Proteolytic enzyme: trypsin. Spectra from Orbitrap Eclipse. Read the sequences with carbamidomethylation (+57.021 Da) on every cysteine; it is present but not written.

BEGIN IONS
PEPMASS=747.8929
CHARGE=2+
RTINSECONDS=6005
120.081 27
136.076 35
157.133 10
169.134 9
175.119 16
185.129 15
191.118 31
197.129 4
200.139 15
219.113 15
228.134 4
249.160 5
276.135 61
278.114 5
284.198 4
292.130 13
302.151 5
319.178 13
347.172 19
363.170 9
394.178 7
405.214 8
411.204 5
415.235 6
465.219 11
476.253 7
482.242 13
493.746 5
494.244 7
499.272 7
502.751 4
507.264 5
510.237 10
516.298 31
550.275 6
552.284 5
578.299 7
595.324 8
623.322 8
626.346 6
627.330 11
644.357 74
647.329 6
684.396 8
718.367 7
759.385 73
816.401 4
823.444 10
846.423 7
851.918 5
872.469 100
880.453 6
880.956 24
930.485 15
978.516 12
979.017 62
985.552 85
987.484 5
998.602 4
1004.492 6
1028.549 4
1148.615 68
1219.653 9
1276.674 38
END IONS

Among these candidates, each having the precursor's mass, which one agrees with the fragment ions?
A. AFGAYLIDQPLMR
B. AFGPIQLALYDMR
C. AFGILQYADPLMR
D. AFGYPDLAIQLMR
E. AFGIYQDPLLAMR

A.

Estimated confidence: very strong
Peak labels: 175.119 is y1+, 516.298 is y4+, 644.357 is y5+, 759.385 is y6+, 872.469 is y7+, 985.552 is y8+, 1148.615 is y9+, 1219.653 is y10+, 1276.674 is y11+, 219.113 is b2+, 276.135 is b3+, 347.172 is b4+, 510.237 is b5+, 623.322 is b6+, 499.272 is y4-NH3+, 627.330 is y5-NH3+, 191.118 is a2+, 319.178 is a4+, 482.242 is a5+, 595.324 is a6+, 292.130 is internal GAY, 405.214 is internal GAYL, 120.081 is Imm-F, 136.076 is Imm-Y